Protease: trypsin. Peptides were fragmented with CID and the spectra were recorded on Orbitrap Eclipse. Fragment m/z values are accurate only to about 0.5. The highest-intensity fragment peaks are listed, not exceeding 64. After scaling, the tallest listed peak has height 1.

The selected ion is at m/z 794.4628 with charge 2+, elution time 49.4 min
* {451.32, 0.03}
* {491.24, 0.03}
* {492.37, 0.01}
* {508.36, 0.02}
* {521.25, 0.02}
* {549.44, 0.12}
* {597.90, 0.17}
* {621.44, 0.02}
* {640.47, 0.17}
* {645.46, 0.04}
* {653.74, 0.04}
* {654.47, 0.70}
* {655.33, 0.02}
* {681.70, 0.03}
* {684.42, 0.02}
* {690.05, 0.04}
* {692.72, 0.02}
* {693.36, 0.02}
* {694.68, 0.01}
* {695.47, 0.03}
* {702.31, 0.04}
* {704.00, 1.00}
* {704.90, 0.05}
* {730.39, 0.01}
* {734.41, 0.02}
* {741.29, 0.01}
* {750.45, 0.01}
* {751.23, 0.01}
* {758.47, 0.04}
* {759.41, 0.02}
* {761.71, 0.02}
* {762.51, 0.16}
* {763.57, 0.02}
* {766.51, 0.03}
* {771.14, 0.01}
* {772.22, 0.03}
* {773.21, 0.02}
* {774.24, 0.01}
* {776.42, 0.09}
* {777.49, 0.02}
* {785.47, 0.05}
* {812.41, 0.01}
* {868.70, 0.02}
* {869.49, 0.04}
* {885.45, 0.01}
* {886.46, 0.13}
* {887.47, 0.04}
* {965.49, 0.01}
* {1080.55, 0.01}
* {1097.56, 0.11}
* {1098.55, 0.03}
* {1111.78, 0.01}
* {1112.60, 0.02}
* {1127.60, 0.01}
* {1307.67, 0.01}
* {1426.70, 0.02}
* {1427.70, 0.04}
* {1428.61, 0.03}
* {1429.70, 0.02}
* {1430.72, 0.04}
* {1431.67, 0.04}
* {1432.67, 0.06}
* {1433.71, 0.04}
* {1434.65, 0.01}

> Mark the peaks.
- y4, 491.24
- y6 +PN, 702.31
- b4, 758.47
- b5 +Q, 886.46
- b7 +PN, 1097.56
- b7 2+, 549.44
- b8 2+ +P, 597.90
- b9 2+ +I, 654.47
- b10 2+ +V, 704.00
- b5-NH3, 869.49
- prec-H2O 2+, 785.47
- b4 M+1, 759.41
- b5 M+1, 887.47
- b7 M+1, 1098.55

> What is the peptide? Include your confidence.
  (+304.21)-RTPVQPNPIVY, probability 99%

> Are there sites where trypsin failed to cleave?
No cut occurred after R1, so the count is 1.

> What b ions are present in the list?
b4, b5, b7, b8, b9 and b10.

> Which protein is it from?
NADH dehydrogenase [ubiquinone] 1 beta subcomplex subunit 10 (NDUFB10, O96000), residues 16 to 26.

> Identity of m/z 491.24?
The peak at m/z 491.24 comes from y4, that is, the last 4 residues (PIVY), charge 1+.